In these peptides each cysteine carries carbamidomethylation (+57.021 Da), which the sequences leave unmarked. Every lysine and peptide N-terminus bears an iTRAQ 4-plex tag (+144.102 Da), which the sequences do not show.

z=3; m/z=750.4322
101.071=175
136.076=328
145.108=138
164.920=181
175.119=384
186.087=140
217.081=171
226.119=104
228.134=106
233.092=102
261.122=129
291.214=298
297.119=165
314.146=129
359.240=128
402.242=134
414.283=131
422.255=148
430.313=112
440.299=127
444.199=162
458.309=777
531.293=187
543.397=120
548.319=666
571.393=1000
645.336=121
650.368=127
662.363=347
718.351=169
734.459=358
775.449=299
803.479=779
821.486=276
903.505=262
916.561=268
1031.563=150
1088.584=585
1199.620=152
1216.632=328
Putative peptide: ITVLYSLVQGQQLNPYLR (0.99)
Modifications: only the fixed ones; Formula: C101[13C]3H169N26[15N]O28; Error: +2.1 ppm; Explained intensity: 82%; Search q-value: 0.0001; Organism: Mus musculus; Observed mass: 2248.275 Da; Order not shown by the fragments: I1-T2, L7-V8, P15-L17
Matched peaks:
| m/z | ion |
|---|---|
| 571.393 | b4 |
| 803.479 | b6-H2O |
| 458.309 | b3 |
| 548.319 | y4 |
| 1088.584 | y9 |
| 175.119 | y1 |
| 734.459 | b5 |
| 662.363 | y5 |
| 136.076 | Imm-Y |
| 1216.632 | y10 |
| 775.449 | y6 |
| 821.486 | b6 |
| 916.561 | b7-H2O |
| 903.505 | y7 |
| 531.293 | y4-NH3 |
| 101.071 | Imm-Q |
| 1199.620 | y10-NH3 |
| 1031.563 | y8 |
| 186.087 | internal QG |
| 145.108 | whole tag |
| 314.146 | internal QGQ |
| 261.122 | internal PY |
| 359.240 | b2 |
| 440.299 | b3-H2O |
| 645.336 | y5-NH3 |
| 543.397 | a4 |
| 430.313 | a3 |
| 228.134 | internal VQ |

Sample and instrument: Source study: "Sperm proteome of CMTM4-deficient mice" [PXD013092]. The sample was sourced from Mus musculus. The sample: material: sperm; itraq mix: Cmtm4 knockout and wild type. Protein cleavage by trypsin. Data were collected on Q Exactive.